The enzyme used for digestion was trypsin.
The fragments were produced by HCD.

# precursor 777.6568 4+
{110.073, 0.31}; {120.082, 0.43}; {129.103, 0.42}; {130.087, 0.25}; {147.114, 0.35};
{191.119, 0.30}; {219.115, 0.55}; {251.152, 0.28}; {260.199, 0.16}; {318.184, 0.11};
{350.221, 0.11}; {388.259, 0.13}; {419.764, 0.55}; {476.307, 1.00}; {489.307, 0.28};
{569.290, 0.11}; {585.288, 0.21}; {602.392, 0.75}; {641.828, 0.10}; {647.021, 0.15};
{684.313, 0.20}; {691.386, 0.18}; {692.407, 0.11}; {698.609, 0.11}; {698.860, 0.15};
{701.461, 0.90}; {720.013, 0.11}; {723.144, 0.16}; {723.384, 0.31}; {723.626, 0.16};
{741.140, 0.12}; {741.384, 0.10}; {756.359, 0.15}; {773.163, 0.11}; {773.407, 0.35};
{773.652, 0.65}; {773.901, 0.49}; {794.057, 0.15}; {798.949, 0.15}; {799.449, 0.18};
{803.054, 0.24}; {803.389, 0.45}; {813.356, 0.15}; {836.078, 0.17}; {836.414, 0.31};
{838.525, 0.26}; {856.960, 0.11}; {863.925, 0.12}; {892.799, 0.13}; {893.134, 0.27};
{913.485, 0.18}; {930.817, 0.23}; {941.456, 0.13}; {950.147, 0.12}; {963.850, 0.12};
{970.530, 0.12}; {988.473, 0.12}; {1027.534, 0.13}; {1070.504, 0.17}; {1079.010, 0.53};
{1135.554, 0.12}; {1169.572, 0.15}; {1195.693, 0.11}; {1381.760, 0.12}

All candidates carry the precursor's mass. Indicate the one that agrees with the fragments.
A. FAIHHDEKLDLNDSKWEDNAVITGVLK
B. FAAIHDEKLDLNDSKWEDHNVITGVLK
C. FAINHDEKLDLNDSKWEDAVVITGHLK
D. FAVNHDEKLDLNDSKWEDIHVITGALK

D, i.e. FAVNHDEKLDLNDSKWEDIHVITGALK.

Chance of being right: 99%
Labelled peaks:
| m/z | ion |
|---|---|
| 110.07 | imm(H) |
| 120.08 | imm(F) |
| 129.10 | y1-H2O |
| 130.09 | y1-NH3 |
| 147.11 | y1 |
| 191.12 | a2 |
| 219.12 | b2 |
| 251.15 | IH internal |
| 260.20 | y2 |
| 318.18 | b3 |
| 350.22 | IHV internal |
| 388.26 | y4 |
| 419.76 | y8(2+) |
| 476.31 | y9(2+) |
| 489.31 | y5 |
| 569.29 | b5 |
| 585.29 | b10(2+) |
| 602.39 | y6 |
| 641.83 | b11(2+) |
| 647.02 | y17(3+) |
| 684.31 | b6 |
| 691.39 | y12(2+) |
| 698.86 | b12(2+) |
| 701.46 | y7 |
| 756.36 | b13(2+) |
| 773.16 | parent-H2O(4+) |
| 773.41 | parent-NH3(4+) |
| 773.65 | parent-NH3(4+) iso1 |
| 773.90 | parent-NH3(4+) iso2 |
| 798.95 | y14(2+) |
| 799.45 | y14(2+) iso1 |
| 803.05 | b20(3+) |
| 803.39 | b20(3+) iso1 |
| 813.36 | b7 |
| 836.08 | b21(3+) |
| 836.41 | b21(3+) iso1 |
| 838.53 | y8 |
| 863.93 | b15(2+) |
| 892.80 | y23(3+) |
| 893.13 | y23(3+) iso1 |
| 913.49 | y16(2+) |
| 930.82 | y24(3+) |
| 941.46 | b8 |
| 950.15 | b25(3+) |
| 1027.53 | y18(2+) |
| 1070.50 | b18-NH3(2+) |
| 1079.01 | b18(2+) |
| 1135.55 | b19(2+) |
| 1169.57 | b10 |
| 1381.76 | y12 |